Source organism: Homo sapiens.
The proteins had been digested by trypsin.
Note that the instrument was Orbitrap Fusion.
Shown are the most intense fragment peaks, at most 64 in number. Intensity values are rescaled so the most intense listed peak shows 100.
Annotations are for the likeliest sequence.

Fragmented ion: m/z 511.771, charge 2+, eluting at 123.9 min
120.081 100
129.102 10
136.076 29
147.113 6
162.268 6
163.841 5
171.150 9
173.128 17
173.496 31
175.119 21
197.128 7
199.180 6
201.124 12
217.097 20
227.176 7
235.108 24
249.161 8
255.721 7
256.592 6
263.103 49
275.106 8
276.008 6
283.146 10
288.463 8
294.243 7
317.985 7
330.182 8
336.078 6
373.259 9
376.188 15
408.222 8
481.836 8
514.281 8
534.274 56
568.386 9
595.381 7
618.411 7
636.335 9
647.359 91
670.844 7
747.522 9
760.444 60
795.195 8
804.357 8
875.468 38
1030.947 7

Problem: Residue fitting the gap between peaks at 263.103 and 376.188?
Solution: With a residue mass of 113.084, leucine or isoleucine (L/I) matches the gap of 113.085.

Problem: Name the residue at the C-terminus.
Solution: It is arginine (R).

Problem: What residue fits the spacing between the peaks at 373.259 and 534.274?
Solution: The separation is 161.015, consistent with cysteine (C) with carboxymethylation at residue mass 161.015.

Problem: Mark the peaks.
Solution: 175.12 is y1 | 373.26 is y3 | 534.27 is y4 | 647.36 is y5 | 760.44 is y6 | 875.47 is y7 | 263.10 is b2 | 376.19 is b3 | 235.11 is a2 | 199.18 is internal IL-CO | 227.18 is internal IL | 275.11 is internal LC[Carboxymethyl] | 120.08 is F immonium

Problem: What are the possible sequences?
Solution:
1. FDILC[Carboxymethyl]VVR (confidence 99%)

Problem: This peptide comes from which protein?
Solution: DNA replication licensing factor MCM2 (MCM2, P49736), residues 657 to 664.

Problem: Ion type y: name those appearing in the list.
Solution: y1, y3, y4, y5, y6 and y7.

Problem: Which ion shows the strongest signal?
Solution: It is F immonium at m/z 120.081: the immonium ion of phenylalanine.